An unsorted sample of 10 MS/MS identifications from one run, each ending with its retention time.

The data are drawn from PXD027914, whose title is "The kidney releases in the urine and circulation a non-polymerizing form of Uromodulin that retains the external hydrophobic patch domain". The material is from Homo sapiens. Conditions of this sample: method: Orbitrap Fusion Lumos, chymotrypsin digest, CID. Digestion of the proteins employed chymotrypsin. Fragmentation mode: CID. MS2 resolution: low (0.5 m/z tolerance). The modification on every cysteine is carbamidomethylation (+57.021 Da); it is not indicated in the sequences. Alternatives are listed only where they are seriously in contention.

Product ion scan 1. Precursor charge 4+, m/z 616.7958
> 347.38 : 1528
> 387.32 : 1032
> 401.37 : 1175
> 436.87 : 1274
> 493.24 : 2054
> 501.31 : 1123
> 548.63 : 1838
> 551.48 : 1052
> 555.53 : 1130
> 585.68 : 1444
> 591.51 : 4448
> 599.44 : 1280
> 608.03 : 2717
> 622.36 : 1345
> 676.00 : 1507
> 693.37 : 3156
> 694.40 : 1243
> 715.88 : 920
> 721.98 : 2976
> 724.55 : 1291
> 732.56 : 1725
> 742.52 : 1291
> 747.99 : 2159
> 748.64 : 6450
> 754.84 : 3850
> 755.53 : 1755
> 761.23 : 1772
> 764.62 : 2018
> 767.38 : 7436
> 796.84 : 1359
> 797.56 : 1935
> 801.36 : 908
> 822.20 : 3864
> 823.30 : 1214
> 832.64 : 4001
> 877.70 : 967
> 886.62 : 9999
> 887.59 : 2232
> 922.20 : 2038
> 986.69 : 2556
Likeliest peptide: DSVDREVAEIRQEDEAEKAAGF, 0.99
Matched peaks:
493.24,y5
622.36,y6
693.37,y7
676.00,y12(2+)
732.56,y13(2+)
796.84,y14(2+)
832.64,y15(2+)
555.53,y15(3+)
721.98,y19(3+)
754.84,y20(3+)
801.36,b7
401.37,b7(2+)
436.87,b8(2+)
501.31,b9(2+)
764.62,b13(2+)
886.62,b15(2+)
591.51,b15(3+)
922.20,b16(2+)
986.69,b17(2+)
767.38,b21(3+)
755.53,b13-H2O(2+)
822.20,y8 or b14(2+)
694.40,y7 isotope
RT: 80.7 min

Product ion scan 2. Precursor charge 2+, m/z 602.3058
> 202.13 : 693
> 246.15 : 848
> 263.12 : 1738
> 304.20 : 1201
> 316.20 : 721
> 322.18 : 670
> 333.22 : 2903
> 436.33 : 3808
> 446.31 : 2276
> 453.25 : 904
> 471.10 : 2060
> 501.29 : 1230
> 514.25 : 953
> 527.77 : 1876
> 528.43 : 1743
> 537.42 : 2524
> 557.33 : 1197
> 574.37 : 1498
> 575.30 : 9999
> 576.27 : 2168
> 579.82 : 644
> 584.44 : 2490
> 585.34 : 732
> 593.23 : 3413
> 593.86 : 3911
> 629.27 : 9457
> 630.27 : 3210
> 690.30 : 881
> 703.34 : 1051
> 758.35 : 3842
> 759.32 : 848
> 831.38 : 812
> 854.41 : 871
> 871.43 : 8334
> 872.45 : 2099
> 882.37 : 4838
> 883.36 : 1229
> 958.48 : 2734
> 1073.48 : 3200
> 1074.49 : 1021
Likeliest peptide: QMIQEQISNL, 0.99
Matched peaks:
246.15,y2
333.22,y3
446.31,y4
574.37,y5
703.34,y6
831.38,y7
501.29,b4
758.35,b6
871.43,b7
958.48,b8
316.20,y3-NH3
557.33,y5-NH3
854.41,b7-NH3
593.23,parent-H2O(2+)
759.32,b6 isotope
872.45,b7 isotope
RT: 79.2 min

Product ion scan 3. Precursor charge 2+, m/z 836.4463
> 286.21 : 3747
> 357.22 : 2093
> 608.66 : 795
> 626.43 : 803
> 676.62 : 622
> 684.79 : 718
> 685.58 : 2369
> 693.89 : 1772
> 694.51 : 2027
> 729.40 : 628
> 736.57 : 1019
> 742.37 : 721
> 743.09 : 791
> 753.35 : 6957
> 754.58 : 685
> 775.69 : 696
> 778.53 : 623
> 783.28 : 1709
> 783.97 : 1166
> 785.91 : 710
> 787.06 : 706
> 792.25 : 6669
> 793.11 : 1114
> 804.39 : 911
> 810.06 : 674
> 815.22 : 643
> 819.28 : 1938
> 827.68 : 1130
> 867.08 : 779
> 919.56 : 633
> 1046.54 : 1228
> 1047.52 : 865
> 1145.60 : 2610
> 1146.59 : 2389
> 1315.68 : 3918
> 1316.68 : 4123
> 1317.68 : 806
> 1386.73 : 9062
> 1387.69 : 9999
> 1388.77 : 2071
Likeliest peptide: TVFDRANNQVGLAPVA, 0.99
Matched peaks:
286.21,y3
357.22,y4
626.43,y7
736.57,y14(2+)
785.91,y15(2+)
804.39,b7
1046.54,b9
1145.60,b10
1315.68,b12
1386.73,b13
693.89,b13(2+)
742.37,b14(2+)
792.25,b15(2+)
827.68,parent-H2O(2+)
1047.52,b9 isotope
1146.59,b10 isotope
RT: 71.8 min

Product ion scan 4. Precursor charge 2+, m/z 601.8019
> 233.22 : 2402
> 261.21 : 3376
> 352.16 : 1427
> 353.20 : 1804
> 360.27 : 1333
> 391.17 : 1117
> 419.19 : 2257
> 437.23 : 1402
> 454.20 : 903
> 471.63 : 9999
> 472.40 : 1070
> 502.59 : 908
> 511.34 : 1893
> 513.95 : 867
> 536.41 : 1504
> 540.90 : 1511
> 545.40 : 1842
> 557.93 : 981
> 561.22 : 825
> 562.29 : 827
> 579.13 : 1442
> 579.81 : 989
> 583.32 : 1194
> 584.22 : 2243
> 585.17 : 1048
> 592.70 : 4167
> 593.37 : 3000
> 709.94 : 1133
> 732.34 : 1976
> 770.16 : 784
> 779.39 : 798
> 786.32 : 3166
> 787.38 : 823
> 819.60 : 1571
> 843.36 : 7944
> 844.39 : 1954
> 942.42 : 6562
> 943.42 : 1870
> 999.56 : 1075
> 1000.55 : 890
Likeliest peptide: IFVGPQHAGNY, 0.99
Matched peaks:
353.20,y3
561.22,y5
786.32,y7
843.36,y8
942.42,y9
471.63,y9(2+)
545.40,y10(2+)
261.21,b2
360.27,b3
779.39,b7
454.20,b9(2+)
511.34,b10(2+)
233.22,a2
592.70,parent-H2O(2+)
787.38,y7 isotope
844.39,y8 isotope
943.42,y9 isotope
RT: 38.5 min

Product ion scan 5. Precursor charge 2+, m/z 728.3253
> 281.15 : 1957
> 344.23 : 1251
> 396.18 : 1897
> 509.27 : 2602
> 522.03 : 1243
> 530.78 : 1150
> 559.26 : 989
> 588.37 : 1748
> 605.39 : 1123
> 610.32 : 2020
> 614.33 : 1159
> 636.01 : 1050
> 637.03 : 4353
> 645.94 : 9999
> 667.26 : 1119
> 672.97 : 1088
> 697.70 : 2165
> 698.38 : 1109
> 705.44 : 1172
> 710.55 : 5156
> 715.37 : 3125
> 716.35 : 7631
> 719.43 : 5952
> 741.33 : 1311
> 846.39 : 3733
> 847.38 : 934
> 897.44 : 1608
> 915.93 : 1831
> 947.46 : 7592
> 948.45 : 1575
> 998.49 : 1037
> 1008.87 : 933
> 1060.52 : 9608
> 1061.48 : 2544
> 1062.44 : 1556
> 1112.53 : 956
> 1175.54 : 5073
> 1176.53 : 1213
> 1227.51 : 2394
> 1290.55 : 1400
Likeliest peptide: DIDNTRMTLDDF, 0.99
Matched peaks:
281.15,y2
396.18,y3
509.27,y4
610.32,y5
741.33,y6
897.44,y7
998.49,y8
1112.53,y9
1227.51,y10
614.33,y10(2+)
344.23,b3
559.26,b5
715.37,b6
846.39,b7
947.46,b8
1060.52,b9
530.78,b9(2+)
1175.54,b10
588.37,b10(2+)
1290.55,b11
645.94,b11(2+)
605.39,y10-H2O(2+)
698.38,b6-NH3
719.43,parent-H2O(2+)
847.38,b7 isotope
948.45,b8 isotope
1061.48,b9 isotope
1176.53,b10 isotope
RT: 92.3 min

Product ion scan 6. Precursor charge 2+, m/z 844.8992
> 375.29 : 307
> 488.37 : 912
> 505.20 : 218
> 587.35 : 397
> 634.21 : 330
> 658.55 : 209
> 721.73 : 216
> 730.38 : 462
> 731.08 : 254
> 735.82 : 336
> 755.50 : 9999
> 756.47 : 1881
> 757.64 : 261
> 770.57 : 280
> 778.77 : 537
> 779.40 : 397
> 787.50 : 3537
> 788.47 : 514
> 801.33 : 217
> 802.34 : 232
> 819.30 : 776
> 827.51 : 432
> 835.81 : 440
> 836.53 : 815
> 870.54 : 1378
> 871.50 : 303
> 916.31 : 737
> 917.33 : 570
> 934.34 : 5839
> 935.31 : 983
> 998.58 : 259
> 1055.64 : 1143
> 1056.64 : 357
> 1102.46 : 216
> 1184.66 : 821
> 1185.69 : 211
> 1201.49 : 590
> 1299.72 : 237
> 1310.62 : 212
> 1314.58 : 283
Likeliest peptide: DNCDEGKDPAVIRSL, 0.99
Matched peaks:
375.29,y3
488.37,y4
587.35,y5
658.55,y6
755.50,y7
870.54,y8
998.58,y9
1055.64,y10
1184.66,y11
1299.72,y12
730.38,y13(2+)
787.50,y14(2+)
505.20,b4
634.21,b5
819.30,b7
934.34,b8
1102.46,b10
1201.49,b11
1314.58,b12
801.33,b7-H2O
802.34,b7-NH3
916.31,b8-H2O
756.47,y7 isotope
871.50,y8 isotope
935.31,b8 isotope
1056.64,y10 isotope
1185.69,y11 isotope
RT: 44.8 min

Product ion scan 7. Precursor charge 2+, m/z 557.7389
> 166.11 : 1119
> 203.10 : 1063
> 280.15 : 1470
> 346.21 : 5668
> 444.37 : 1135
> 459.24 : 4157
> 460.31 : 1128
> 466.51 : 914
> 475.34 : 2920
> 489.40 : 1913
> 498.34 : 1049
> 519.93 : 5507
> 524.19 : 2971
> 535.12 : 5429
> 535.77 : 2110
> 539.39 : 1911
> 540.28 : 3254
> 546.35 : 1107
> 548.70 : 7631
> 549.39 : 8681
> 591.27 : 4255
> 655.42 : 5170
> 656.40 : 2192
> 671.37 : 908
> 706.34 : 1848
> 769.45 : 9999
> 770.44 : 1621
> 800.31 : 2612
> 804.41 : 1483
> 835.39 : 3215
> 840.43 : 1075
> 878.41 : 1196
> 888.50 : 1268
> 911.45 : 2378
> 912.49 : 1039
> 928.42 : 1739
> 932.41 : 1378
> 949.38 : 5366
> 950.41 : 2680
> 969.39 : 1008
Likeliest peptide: GEKFEDENF, 0.99
Matched peaks:
166.11,y1
280.15,y2
524.19,y4
800.31,y6
928.42,y7
591.27,b5
706.34,b6
835.39,b7
949.38,b8
475.34,b8(2+)
911.45,y7-NH3
932.41,b8-NH3
548.70,parent-H2O(2+)
912.49,y7-NH3 isotope
950.41,b8 isotope
RT: 36.5 min

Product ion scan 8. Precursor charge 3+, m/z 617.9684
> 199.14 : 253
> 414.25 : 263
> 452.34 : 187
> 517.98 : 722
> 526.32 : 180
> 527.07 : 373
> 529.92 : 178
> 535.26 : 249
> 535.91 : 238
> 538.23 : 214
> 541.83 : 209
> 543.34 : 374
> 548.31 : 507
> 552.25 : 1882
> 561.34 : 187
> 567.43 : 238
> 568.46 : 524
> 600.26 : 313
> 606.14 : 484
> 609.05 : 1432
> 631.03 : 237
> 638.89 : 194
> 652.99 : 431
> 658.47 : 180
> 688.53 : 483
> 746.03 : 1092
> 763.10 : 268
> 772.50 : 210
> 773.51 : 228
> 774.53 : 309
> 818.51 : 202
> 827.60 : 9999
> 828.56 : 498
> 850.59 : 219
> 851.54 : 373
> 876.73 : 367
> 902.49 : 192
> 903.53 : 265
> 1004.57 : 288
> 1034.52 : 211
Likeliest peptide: VVYDDSDRPSGIPERF, 0.99
Matched peaks:
548.31,y4
902.49,y8
631.03,y11(2+)
688.53,y12(2+)
746.03,y13(2+)
827.60,y14(2+)
552.25,y14(3+)
199.14,b2
652.99,b12(2+)
RT: 59.3 min

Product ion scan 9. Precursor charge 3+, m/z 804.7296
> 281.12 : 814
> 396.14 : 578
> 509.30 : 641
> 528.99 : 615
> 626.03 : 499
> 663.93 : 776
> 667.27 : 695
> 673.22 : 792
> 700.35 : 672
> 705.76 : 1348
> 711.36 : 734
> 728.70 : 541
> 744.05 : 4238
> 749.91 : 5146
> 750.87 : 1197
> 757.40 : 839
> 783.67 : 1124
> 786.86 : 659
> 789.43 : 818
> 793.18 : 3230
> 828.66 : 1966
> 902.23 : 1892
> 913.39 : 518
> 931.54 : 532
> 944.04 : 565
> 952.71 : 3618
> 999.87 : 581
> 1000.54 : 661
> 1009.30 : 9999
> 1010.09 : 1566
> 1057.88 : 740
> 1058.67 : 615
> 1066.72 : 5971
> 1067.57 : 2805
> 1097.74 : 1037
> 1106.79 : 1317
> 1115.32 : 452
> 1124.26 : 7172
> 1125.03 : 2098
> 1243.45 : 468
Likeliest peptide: TVGNNKTLLDIDNTRM(ox)TLDDF, 0.99
Matched peaks:
281.12,y2
396.14,y3
509.30,y4
757.40,y6
913.39,y7
1243.45,y10
793.18,y13(2+)
1106.79,y19(2+)
528.99,b10(2+)
902.23,b16(2+)
952.71,b17(2+)
1009.30,b18(2+)
673.22,b18(3+)
1066.72,b19(2+)
1124.26,b20(2+)
749.91,b20(3+)
1097.74,y19-H2O(2+)
1115.32,b20-H2O(2+)
705.76,b19-H2O(3+) or b19-NH3(3+)
828.66,b15(2+) or b8
RT: 99.3 min

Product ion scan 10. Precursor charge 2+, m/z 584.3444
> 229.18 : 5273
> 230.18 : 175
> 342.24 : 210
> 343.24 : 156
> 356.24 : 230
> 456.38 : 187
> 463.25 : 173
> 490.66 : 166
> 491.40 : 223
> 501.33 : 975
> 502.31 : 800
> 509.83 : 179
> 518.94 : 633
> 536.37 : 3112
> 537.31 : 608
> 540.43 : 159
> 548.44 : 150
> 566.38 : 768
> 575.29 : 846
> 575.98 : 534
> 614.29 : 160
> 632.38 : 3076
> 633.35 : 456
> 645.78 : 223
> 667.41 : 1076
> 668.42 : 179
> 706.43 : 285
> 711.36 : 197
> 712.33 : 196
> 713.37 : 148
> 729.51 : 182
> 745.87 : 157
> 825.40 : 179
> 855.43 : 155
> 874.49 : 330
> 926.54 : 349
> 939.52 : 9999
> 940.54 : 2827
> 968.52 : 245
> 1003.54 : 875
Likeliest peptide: KITGTMPPLPL, 0.99
Matched peaks:
229.18,y2
342.24,y3
536.37,y5
667.41,y6
926.54,y9
501.33,b5
632.38,b6
939.52,b9
518.94,b10(2+)
711.36,b7-H2O
575.29,parent-H2O(2+)
537.31,y5 isotope
633.35,b6 isotope
668.42,y6 isotope
940.54,b9 isotope
RT: 87.6 min